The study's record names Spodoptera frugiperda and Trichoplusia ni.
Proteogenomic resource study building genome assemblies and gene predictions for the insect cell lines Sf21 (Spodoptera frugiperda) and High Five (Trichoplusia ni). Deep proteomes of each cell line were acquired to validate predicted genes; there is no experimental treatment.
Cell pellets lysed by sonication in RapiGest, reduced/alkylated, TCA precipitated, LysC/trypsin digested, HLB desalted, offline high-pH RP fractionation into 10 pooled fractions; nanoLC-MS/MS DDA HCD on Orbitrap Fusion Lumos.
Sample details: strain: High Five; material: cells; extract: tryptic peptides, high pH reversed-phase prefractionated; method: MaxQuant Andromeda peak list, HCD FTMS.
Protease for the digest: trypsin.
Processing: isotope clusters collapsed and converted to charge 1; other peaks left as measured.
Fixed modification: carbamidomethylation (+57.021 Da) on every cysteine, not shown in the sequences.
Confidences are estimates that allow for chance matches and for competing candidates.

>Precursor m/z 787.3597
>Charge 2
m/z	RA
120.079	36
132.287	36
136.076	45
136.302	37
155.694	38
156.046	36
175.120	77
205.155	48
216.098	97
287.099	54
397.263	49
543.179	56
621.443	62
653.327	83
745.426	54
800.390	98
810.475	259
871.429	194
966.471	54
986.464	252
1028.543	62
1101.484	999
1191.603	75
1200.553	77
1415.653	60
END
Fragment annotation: y1 (175.120), y5 (653.327), y6 (800.390), y7 (871.429), y8 (986.464), y9 (1101.484), y10 (1200.553), y12 (1415.653), int TN (216.098), imm. F (120.079), imm. Y (136.076)
Best candidate: SATNVDDAFSEVYR (99%)
Modifications: none | Monoisotopic mass: 1572.7056 Da | Bonds covered: 8 of 13 | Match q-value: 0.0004 | Measured neutral mass: 1572.705 Da | Order not shown by the fragments: S1-A2, T3-N4, S10-Y13